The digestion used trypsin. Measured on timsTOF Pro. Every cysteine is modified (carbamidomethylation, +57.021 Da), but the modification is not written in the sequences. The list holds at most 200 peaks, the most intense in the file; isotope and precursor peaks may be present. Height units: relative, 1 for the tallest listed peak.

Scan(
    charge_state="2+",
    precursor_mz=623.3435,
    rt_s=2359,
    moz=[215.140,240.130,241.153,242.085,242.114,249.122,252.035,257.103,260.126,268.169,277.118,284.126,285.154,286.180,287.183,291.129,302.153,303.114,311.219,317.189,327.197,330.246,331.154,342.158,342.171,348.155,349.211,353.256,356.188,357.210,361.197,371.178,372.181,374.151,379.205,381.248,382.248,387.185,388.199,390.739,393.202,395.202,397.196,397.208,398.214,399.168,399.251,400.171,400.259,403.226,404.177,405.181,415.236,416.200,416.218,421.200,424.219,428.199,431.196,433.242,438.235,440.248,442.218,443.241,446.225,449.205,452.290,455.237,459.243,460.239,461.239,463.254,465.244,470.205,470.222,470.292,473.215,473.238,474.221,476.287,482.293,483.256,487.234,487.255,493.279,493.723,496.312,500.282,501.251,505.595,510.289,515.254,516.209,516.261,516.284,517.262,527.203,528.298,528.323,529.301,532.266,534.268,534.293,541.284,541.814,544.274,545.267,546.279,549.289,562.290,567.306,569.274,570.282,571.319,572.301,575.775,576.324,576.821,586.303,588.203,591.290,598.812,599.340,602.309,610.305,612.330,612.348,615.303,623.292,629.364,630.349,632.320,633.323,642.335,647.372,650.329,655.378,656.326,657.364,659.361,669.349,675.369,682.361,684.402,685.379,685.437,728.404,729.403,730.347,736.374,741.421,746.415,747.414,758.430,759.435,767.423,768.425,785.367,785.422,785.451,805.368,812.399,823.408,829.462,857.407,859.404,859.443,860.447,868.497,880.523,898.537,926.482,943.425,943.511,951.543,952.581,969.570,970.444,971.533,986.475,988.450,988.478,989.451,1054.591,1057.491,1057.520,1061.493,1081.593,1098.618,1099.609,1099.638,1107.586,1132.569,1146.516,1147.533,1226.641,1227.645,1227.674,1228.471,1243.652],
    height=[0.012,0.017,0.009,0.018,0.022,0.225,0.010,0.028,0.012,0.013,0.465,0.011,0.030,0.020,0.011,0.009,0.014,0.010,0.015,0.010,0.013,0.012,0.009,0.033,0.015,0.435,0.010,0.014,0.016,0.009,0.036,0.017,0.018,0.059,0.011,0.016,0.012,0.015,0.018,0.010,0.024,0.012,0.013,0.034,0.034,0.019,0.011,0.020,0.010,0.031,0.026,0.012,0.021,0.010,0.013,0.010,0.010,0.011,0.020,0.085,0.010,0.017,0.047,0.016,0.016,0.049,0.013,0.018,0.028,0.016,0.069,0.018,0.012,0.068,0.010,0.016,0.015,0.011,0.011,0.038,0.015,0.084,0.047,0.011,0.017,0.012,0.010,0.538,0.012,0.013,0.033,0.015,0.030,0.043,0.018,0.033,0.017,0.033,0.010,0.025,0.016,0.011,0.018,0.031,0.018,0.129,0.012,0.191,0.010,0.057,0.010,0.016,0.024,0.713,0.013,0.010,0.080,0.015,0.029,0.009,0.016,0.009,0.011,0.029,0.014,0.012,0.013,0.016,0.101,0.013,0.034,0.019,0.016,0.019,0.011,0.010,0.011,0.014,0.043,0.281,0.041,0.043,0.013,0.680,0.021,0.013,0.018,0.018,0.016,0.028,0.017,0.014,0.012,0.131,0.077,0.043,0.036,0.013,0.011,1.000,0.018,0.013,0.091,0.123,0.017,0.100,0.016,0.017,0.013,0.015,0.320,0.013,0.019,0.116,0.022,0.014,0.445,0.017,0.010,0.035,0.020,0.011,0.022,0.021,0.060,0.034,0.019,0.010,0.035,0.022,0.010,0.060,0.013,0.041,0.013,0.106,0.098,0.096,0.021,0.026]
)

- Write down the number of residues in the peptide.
  Its length is 11 residues.

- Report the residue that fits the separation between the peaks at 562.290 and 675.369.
  That is a gap of 113.079, so it matches leucine or isoleucine (L/I) (residue mass 113.084).

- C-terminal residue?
  That is arginine (R).

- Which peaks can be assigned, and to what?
  785.451 -> y7 | 571.319 -> y5 | 684.402 -> y6 | 500.282 -> y4 | 277.118 -> b2 | 969.570 -> y9 | 348.155 -> b3 | 898.537 -> y8 | 249.122 -> a2 | 544.274 -> b5-H2O | 433.242 -> a4 | 483.256 -> y4-NH3 | 461.239 -> b4 | 562.290 -> b5 | 657.364 -> b6-H2O | 675.369 -> b6 | 476.287 -> y9-H2O 2+ | 1098.618 -> y10 | 397.208 -> int(APID) | 403.226 -> y3 | 534.293 -> a5 | 880.523 -> y8-H2O | 215.140 -> int(LT) | 647.372 -> a6 | 1081.593 -> y10-NH3

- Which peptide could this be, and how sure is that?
  FEALTLAPIDR - high

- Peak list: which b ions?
  b2, b3, b4, b5 and b6.

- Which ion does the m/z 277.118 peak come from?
  For m/z 277.118, the assignment is b2: the first 2 residues (FE), charge 1+.